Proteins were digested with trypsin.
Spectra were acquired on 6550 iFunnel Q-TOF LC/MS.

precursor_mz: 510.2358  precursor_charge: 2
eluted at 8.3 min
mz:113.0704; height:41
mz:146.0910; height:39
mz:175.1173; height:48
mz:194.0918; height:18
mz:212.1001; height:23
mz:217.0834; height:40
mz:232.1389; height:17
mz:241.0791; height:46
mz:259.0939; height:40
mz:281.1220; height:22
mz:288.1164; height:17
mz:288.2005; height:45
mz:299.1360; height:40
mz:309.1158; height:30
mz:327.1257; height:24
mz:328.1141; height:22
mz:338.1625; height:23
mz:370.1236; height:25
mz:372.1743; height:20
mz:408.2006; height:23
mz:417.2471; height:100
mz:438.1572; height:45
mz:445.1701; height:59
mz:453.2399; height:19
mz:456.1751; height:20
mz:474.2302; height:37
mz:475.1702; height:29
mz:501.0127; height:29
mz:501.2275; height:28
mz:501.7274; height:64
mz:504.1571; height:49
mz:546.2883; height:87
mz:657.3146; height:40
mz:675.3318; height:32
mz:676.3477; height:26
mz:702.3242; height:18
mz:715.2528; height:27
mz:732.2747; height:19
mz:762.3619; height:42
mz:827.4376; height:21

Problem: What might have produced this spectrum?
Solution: {"EGASEEEIR": "99%"}

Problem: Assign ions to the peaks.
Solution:
175.1173,y1
217.0834,int(SE)
259.0939,int(EE)
288.1164,int(ASE)
288.2005,y2
327.1257,b4-H2O
338.1625,y5(2+)
372.1743,int(EEI)
408.2006,y7-H2O(2+)
417.2471,y3
456.1751,b5-H2O
475.1702,int(SEEE)
501.2275,parent-H2O(2+)
501.7274,parent-NH3(2+)
546.2883,y4
657.3146,y5-H2O
675.3318,y5
732.2747,b7
762.3619,y6